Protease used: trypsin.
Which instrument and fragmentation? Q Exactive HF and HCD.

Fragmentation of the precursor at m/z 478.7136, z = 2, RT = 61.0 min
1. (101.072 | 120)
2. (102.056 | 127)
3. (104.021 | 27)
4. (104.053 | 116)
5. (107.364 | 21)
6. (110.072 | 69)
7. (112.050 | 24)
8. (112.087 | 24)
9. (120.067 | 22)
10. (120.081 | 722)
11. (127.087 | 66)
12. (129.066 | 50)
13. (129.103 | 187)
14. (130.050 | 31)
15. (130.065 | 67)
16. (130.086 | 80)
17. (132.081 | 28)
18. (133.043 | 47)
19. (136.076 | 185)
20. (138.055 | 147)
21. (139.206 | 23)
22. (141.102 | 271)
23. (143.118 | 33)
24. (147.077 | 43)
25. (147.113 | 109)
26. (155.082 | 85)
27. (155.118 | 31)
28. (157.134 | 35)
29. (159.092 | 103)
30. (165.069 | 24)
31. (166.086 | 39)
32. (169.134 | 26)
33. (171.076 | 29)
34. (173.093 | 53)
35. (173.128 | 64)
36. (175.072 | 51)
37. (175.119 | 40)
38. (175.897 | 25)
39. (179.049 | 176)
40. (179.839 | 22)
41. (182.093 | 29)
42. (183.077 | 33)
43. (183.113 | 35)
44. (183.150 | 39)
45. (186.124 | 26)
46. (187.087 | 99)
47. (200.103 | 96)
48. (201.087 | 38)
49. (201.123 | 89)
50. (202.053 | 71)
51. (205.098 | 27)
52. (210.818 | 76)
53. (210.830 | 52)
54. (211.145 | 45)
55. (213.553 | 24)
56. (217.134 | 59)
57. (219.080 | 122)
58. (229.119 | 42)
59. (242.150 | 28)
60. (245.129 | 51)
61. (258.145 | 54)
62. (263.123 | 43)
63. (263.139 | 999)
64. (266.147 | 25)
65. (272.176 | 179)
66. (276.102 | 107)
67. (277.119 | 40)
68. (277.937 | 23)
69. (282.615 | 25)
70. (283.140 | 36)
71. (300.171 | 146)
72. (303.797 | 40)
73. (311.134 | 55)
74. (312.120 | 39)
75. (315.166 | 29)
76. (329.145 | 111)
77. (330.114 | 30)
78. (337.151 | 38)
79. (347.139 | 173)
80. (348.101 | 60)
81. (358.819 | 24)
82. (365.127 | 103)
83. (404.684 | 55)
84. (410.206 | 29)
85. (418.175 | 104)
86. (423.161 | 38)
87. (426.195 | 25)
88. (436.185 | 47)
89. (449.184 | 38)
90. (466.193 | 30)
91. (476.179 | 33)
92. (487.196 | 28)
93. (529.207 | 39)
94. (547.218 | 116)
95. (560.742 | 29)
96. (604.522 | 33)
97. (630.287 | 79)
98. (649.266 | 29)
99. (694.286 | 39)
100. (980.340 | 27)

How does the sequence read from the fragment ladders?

The precursor appears at m/z 478.7136 with charge 2+; its neutral mass is 955.413 Da.

y ladder from the C-terminus, baseline water + proton = 19.018:
y1 166.086: +147.068 = F
y2 263.139: +97.053 = P
y3 410.206: +147.067 = F
Whole peptide (MH+) minus the last y ion: 546.21 = unidentified residues

The b ions, taken from the N-terminus, build up from a proton (1.007):
b2 219.080: +218.073 = a gap (could be A + M(+15.99), or M + S, in either order)
b3 347.139: +128.059 = Q
b4 418.175: +71.036 = A
b5 547.218: +129.043 = E
b6 694.286: +147.068 = F
MH+ minus water minus the last b ion: 244.12 = a gap (could be F + P, or L/I + M, in either order)

Sequence with mass gaps: <218.073>QAEFPF.

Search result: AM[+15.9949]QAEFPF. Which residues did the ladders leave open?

218.073: AM[+15.9949], 218.073 by calculation
Peptide mass: 955.411 Da (calculated).

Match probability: 0.99
Peak identities:
101.072,immonium Q
102.056,immonium E
104.053,immonium M
120.081,immonium F
155.082,b2-CH4SO+
166.086,y1+
219.080,b2+
245.129,y2-H2O+
263.139,y2+
283.140,b3-CH4SO+
311.134,int(QAE-H2O)
329.145,int(QAE)
330.114,b3-NH3+
347.139,b3+
410.206,y3+
418.175,b4+
476.179,int(M[+15.9949]QAE)
529.207,b5-H2O+
547.218,b5+
630.287,b6-CH4SO+
694.286,b6+